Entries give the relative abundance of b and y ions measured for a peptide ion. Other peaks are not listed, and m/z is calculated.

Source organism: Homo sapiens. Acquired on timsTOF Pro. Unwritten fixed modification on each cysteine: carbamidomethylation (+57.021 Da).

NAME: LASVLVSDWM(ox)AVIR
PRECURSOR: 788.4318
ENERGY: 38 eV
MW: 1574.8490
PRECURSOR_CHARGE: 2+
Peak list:
272.160 | 21 b3
288.203 | 20 y2
371.229 | 70 b4
387.271 | 19 y3
458.309 | 20 y4
484.313 | 61 b5
583.381 | 50 b6
605.344 | 37 y5
670.413 | 13 b7
785.440 | 15 b8
791.423 | 46 y6
906.450 | 56 y7
971.520 | 21 b9
993.482 | 100 y8
1092.551 | 46 y9
1205.635 | 32 y10
1288.661 | 3 b12
1304.703 | 12 y11
1391.735 | 10 y12

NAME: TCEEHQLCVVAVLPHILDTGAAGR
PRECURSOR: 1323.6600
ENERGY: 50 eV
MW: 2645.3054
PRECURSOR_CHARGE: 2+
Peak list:
532.284 | 15 y6
647.311 | 100 y7
657.230 | 86 b5
785.288 | 21 b6
873.479 | 41 y9
898.372 | 59 b7
1058.403 | 81 b8
1107.591 | 15 y11
1157.471 | 31 b9
1220.675 | 41 y12
1256.540 | 44 b10
1390.780 | 29 y14
1426.645 | 13 b12

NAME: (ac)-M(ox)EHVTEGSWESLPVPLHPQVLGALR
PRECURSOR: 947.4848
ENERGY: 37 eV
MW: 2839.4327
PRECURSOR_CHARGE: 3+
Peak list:
359.240 | 44 y3
416.262 | 20 y4
427.266 | 47 y8²⁺
456.155 | 52 b3
495.796 | 57 y9²⁺
555.223 | 66 b4
558.227 | 42 b9²⁺
600.864 | 75 y11²⁺
622.748 | 47 b10²⁺
628.414 | 70 y6
656.271 | 56 b5
698.925 | 84 y13²⁺
722.806 | 20 b12²⁺
755.467 | 100 y14²⁺
756.473 | 26 y7
771.332 | 37 b13²⁺
785.313 | 22 b6
798.983 | 38 y15²⁺
842.335 | 49 b7
853.525 | 57 y8
863.504 | 71 y16²⁺
929.367 | 17 b8
956.544 | 50 y17²⁺
994.465 | 44 b17²⁺
1000.060 | 64 y18²⁺
1028.571 | 47 y19²⁺
1093.092 | 35 y20²⁺
1115.446 | 41 b9
1143.616 | 30 y21²⁺
1193.150 | 41 y22²⁺
1200.721 | 32 y11
1244.489 | 18 b10
1299.790 | 11 y12
1331.521 | 17 b11
1396.842 | 22 y13
1444.605 | 8 b12

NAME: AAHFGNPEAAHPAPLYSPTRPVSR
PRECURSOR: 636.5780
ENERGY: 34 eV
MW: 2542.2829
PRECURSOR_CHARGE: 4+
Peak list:
280.140 | 45 b3
307.690 | 34 y5²⁺
412.688 | 25 b8²⁺
427.209 | 55 b4
458.272 | 6 y4
552.255 | 52 b11²⁺
598.273 | 57 b6
636.299 | 8 b13²⁺
636.857 | 67 y11²⁺
672.375 | 37 y12²⁺
720.902 | 100 y13²⁺
789.431 | 19 y14²⁺
812.474 | 16 y7
860.468 | 22 y16²⁺
966.443 | 13 b10
1062.569 | 6 y9
1103.502 | 18 b11

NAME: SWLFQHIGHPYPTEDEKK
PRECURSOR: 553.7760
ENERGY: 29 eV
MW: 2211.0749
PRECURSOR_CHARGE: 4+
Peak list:
274.119 | 47 b2
275.208 | 40 y2
387.203 | 9 b3
404.250 | 35 y3
423.714 | 100 y7²⁺
505.245 | 41 y8²⁺
519.277 | 30 y4
534.271 | 11 b4
553.772 | 11 y9²⁺
553.780 | 43 b9²⁺
602.307 | 8 b10²⁺
648.320 | 19 y5
707.354 | 20 y12²⁺
732.365 | 11 b12²⁺
749.368 | 25 y6
775.884 | 29 y13²⁺
799.389 | 9 b6
839.913 | 34 y14²⁺
846.420 | 42 y7
847.410 | 18 b14²⁺
912.473 | 18 b7
913.447 | 25 y15²⁺
969.989 | 10 y16²⁺
1009.484 | 25 y8
1106.536 | 4 y9
1106.553 | 15 b9

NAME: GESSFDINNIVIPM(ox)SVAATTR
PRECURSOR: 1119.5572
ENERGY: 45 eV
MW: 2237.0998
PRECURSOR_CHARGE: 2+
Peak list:
448.251 | 92 y4
623.231 | 91 b6
736.315 | 49 b7
949.477 | 100 y9
1062.561 | 56 y10
1077.485 | 71 b10
1161.630 | 55 y11
1289.637 | 85 b12

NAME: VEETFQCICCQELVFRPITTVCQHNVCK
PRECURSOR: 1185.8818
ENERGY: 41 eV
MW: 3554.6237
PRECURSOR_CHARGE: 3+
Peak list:
358.161 | 41 b3
459.209 | 29 b4
520.255 | 44 y4
606.277 | 14 b5
657.314 | 91 y5
734.336 | 27 b6
785.372 | 49 y6
880.440 | 61 y14²⁺
894.366 | 32 b7
929.974 | 28 y15²⁺
945.403 | 47 y7
1051.038 | 56 y17²⁺
1206.063 | 26 b19²⁺
1275.098 | 100 y20²⁺
1331.640 | 70 y21²⁺
1456.703 | 44 y12
1475.684 | 29 y23²⁺
1584.613 | 26 b12

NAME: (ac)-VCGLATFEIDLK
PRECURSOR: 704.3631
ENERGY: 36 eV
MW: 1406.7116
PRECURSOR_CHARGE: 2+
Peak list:
302.117 | 66 b2
359.138 | 100 b3
375.224 | 63 y3
472.222 | 29 b4
488.308 | 97 y4
543.260 | 70 b5
617.350 | 66 y5
764.419 | 97 y6
865.467 | 52 y7
936.504 | 74 y8
1106.609 | 25 y10
1266.640 | 45 y11

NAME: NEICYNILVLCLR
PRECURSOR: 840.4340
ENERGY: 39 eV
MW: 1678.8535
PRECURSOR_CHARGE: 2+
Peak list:
244.093 | 90 b2
357.177 | 100 b3
448.234 | 36 y3
517.208 | 38 b4
561.318 | 91 y4
660.386 | 48 y5
680.271 | 51 b5
773.470 | 77 y6
886.554 | 30 y7
1000.597 | 8 y8
1020.482 | 33 b8
1323.691 | 8 y10
1392.665 | 43 b11

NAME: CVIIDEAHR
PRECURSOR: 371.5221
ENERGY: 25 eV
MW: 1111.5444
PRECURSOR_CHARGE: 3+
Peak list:
312.178 | 66 y2
373.190 | 39 b3
383.215 | 50 y3
512.258 | 83 y4
627.284 | 100 y5
740.369 | 36 y6

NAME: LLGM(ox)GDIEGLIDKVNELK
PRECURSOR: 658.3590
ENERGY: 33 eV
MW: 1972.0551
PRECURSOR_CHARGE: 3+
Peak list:
227.175 | 35 b2
260.197 | 39 y2
284.197 | 31 b3
389.239 | 28 y3
423.240 | 38 y7²⁺
479.782 | 60 y8²⁺
503.282 | 40 y4
536.324 | 44 y9²⁺
564.835 | 60 y10²⁺
602.351 | 6 y5
603.281 | 15 b6
685.898 | 38 y12²⁺
716.365 | 32 b7
730.446 | 16 y6
743.412 | 26 y13²⁺
771.922 | 44 y14²⁺
845.407 | 24 b8
845.440 | 32 y15²⁺
845.473 | 23 y7
857.440 | 40 b16²⁺
873.951 | 100 y16²⁺
902.429 | 24 b9
930.493 | 46 y17²⁺
958.557 | 29 y8
1071.641 | 6 y9
1128.662 | 32 y10
1243.624 | 15 b12
1257.705 | 12 y11
1370.789 | 36 y12

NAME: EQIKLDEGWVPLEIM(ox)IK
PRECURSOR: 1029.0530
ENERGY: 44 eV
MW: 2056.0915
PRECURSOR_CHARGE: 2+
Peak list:
258.108 | 60 b2
260.197 | 71 y2
371.193 | 76 b3
407.232 | 42 y3
499.287 | 31 b4
520.316 | 45 y4
612.372 | 100 b5
649.359 | 27 y5
727.398 | 34 b6
762.443 | 16 y6
856.441 | 28 b7
859.496 | 60 y7
958.564 | 28 y8
1099.542 | 38 b9
1144.643 | 32 y9
1198.610 | 30 b10
1201.665 | 23 y10
1330.708 | 21 y11
1445.734 | 38 y12